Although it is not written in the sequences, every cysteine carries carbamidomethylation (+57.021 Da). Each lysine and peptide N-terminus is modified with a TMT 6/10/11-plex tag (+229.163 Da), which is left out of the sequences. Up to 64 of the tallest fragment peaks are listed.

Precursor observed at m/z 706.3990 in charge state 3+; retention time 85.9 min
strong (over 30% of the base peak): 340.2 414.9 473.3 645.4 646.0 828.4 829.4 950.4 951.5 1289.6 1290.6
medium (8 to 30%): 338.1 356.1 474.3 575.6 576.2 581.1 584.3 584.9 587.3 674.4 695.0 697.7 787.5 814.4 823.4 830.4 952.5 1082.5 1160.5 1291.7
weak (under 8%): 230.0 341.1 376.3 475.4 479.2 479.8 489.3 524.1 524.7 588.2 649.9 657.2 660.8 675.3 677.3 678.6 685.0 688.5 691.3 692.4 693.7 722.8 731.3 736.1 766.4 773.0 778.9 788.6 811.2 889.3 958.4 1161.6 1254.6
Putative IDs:
* VVIDMYPLEPGSNPK (high)
Formula: C91[13C]8H159N19[15N]2O27S; Calculated monoisotopic mass: 2116.1644 Da; Mass error: +5.1 ppm; Share of listed intensity explained: 63%; Cleavages seen: 8 of 14; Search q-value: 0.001; Protein: Elongation factor G (fusA, P0A6N0); Taxon: Escherichia coli; Neutral mass: 2116.175 Da; Termini: one end was not made by the enzyme
Marked peaks:
ion	m/z
y1	376.3
y6(2+)	414.9
y2	473.3
y2 M+1	474.3
y7(2+)	479.2
b8(2+)	581.1
y9(2+)	584.3
y3	587.3
y3 M+1	588.2
b9(2+)	645.4
y4	674.4
y4 M+1	675.3
b10-H2O(2+)	685.0
b5	787.5
b5 M+1	788.6
b13-H2O(2+) or b13-NH3(2+)	814.4
b13(2+)	823.4
y6	828.4
y6 M+1	829.4
b6	950.4
b6 M+1	951.5
b8	1160.5
b8 M+1	1161.6
b9	1289.6

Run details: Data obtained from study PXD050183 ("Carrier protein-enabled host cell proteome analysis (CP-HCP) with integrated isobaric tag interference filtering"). Sample origin: Escherichia coli. Experimental condition: strain: DH5-alpha; material: cell lysate digest; medium: LB broth. Digestion: trypsin. The peptide ions were fragmented by CID; the mass spectrometer was Orbitrap Fusion. Fragment masses are of low resolution, good to about 0.5 m/z.